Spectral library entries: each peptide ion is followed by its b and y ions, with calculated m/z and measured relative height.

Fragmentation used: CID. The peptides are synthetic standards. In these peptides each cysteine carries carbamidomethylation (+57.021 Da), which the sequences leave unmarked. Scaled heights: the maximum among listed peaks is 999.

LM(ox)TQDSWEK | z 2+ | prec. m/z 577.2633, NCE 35
261.127 151 b2
275.137 1 y4²⁺
276.155 28 y2
332.650 1 y5²⁺
362.174 36 b3
447.204 6 y7²⁺
462.235 31 y3
490.233 21 b4
520.721 106 y8²⁺
549.267 151 y4
605.260 72 b5
664.294 103 y5
692.292 12 b6
792.352 112 y6
878.371 16 b7
893.400 999 y7
1007.414 47 b8
1040.435 28 y8

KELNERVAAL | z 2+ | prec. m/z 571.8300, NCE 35
203.139 41 y2
258.145 64 b2
265.176 1 y5²⁺
274.176 11 y3
371.229 73 b3
373.245 13 y4
385.711 73 b6²⁺
435.246 111 b7²⁺
443.261 7 y8²⁺
470.764 596 b8²⁺
485.272 23 b4
506.283 999 b9²⁺
529.346 208 y5
614.314 53 b5
658.388 162 y6
770.416 68 b6
772.431 458 y7
869.484 62 b7
885.515 899 y8
940.521 81 b8
1011.558 42 b9
1014.558 892 y9

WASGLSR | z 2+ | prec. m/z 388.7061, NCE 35
175.119 41 y1
258.124 518 b2
260.148 21 y5²⁺
262.151 41 y2
295.666 2 y6²⁺
345.156 86 b3
375.235 18 y3
402.177 13 b4
432.257 100 y4
515.261 27 b5
519.289 999 y5
590.326 132 y6
602.293 8 b6

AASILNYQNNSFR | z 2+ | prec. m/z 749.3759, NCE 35
230.114 17 b3
322.187 103 y2
343.198 75 b4
383.186 9 y6²⁺
409.219 193 y3
456.282 151 b5
464.717 4 y7²⁺
521.739 10 y8²⁺
523.262 198 y4
570.325 106 b6
578.281 89 y9²⁺
634.823 146 y10²⁺
637.305 450 y5
678.339 231 y11²⁺
713.857 16 y12²⁺
733.388 151 b7
765.364 673 y6
861.446 95 b8
928.427 582 y7
975.489 65 b9
1042.470 999 y8
1089.532 85 b10
1155.554 461 y9
1176.564 49 b11
1268.638 14 y10
1323.633 33 b12
1355.670 7 y11
1426.707 1 y12

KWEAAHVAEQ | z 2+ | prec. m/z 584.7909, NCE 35
276.119 59 y2
292.145 1 y5²⁺
315.182 43 b2
347.156 103 y3
362.182 56 b6²⁺
363.182 17 y7²⁺
411.716 99 b7²⁺
444.224 53 b3
446.225 102 y4
447.235 182 b8²⁺
511.756 999 b9²⁺
515.261 61 b4
520.743 74 y9²⁺
583.283 1 y5
586.298 8 b5
654.321 97 y6
723.357 275 b6
725.358 155 y7
822.426 487 b7
854.400 206 y8
893.463 342 b8
1022.505 376 b9
1040.480 431 y9